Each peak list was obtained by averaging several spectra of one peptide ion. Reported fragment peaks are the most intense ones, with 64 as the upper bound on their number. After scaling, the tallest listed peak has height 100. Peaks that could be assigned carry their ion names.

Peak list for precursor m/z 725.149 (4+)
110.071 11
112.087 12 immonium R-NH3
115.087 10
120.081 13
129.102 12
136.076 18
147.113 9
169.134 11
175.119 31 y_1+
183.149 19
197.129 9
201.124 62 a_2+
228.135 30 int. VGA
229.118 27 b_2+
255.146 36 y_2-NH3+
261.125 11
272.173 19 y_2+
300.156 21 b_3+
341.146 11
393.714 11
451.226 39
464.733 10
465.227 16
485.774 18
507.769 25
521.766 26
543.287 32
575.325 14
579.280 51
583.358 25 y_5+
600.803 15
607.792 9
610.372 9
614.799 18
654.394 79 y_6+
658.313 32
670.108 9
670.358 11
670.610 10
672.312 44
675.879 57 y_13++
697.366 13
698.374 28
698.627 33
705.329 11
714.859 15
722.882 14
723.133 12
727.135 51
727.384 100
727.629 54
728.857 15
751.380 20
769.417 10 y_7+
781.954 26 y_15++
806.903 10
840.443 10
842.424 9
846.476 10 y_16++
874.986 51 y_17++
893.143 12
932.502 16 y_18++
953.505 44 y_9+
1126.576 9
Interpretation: DLATNPIPVLDGELVGALRPSDAPLTPR
Match probability: 0.90
Other candidates: -
Bonds covered: 13 of 27
Order not fixed by the main ion series: D1-L2, T4-L10, L14-V15, G16-R19, P20-S21, P24-T26

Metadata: The biological material was derived from Escherichia coli. Fragmentation mode: HCD.